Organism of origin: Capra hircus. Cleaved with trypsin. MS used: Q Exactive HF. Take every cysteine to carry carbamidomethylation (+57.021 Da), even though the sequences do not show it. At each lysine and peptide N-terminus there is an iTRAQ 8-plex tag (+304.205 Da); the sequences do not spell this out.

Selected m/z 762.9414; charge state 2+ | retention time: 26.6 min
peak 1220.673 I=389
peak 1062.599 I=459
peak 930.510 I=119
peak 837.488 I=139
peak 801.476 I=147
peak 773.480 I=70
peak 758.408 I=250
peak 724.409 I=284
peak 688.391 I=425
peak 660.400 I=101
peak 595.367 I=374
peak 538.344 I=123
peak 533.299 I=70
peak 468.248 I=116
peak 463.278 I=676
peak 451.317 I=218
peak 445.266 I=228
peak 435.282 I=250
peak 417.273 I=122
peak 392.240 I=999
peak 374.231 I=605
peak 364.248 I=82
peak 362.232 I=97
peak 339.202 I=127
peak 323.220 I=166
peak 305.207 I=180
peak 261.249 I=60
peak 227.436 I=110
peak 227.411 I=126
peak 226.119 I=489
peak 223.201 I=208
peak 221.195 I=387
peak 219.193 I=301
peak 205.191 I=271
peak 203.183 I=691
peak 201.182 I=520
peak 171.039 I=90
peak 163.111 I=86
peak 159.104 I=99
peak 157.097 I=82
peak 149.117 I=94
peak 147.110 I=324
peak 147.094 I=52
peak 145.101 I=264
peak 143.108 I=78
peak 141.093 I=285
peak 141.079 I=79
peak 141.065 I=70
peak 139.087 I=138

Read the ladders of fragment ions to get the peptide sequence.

The neutral mass of the precursor (m/z 762.9414, 2+) is 1523.868 Da.

The y ladder begins at 19.018 (water plus a proton) and is read from the C-terminus:
y1 451.317: +432.299 = K(+304.21)
y2 538.344: +87.027 = S
y3 595.367: +57.023 = G
y4 724.409: +129.042 = E
y5 837.488: +113.079 = L/I
y7 1062.599: +225.111 = possibly P + Q
MH+ exceeds the last y ion by 462.28, corresponding to possibly A + S, or G + T, after taking off the terminal +304.21

b ladder, read from the N-terminal end, beginning with a proton (1.007):
b1 392.240: +391.233 = S with the terminal +304.21
b2 463.278: +71.038 = A
b4 688.391: +225.113 = possibly P + Q
b5 801.476: +113.085 = L/I
b6 930.510: +129.034 = E
Spacing between the final b ion and MH+ minus water: 576.35 = an open gap

Sequence with mass gaps: SA<gap 225.113>LEGSK. Any L could be I.

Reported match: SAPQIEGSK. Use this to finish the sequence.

PQ weighs 225.111, for the gap of 225.113.
Its calculated mass is 1523.877 Da, and the precursor gives 1523.868.

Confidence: 99%
Fragment annotation: 451.317 y1, 538.344 y2, 595.367 y3, 724.409 y4, 837.488 y5, 1062.599 y7, 392.240 b1, 463.278 b2, 688.391 b4, 801.476 b5, 930.510 b6, 445.266 b2-H2O, 364.248 a1, 435.282 a2, 773.480 a5, 339.202 int. PQI